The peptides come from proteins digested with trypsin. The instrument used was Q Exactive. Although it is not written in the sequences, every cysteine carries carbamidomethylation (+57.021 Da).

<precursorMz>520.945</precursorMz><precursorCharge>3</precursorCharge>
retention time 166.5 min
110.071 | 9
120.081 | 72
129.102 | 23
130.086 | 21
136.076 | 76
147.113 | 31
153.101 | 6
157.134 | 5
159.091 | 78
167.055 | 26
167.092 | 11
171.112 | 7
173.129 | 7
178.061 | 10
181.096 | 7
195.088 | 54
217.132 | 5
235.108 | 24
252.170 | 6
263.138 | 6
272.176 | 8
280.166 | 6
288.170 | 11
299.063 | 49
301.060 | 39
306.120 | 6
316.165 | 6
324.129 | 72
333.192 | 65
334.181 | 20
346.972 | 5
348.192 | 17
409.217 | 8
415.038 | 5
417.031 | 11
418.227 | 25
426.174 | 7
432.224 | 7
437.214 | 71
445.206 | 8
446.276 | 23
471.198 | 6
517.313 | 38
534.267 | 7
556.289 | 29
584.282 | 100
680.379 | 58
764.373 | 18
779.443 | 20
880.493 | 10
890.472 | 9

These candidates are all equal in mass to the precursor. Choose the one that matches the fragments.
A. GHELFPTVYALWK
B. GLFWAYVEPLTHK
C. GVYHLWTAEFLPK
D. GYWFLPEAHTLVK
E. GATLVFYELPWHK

A. Counting the matched b and y ions gives 11 for A, 2 for B, 1 for C, 2 for D and 2 for E.

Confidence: confident, 99%
Peaks accounted for: b5 at 584.282 | imm W at 159.091 | imm Y at 136.076 | b3 at 324.129 | imm F at 120.081 | b4 at 437.214 | y2 at 333.192 | y5 at 680.379 | b2 at 195.088 | y4 at 517.313 | y1 at 147.113 | a5 at 556.289 | int(YA) at 235.108 | y3 at 446.276 | y1-18 at 129.102 | y1-17 at 130.086 | y6 at 779.443 | b7-18 at 764.373 | int(YAL) at 348.192 | a2 at 167.092 | y7 at 880.493 | imm H at 110.071 | a4 at 409.217 | b8-18^2 at 432.224 | int(YALW) at 534.267 | y2-17 at 316.165 | b3-18 at 306.120 | int(VY) at 263.138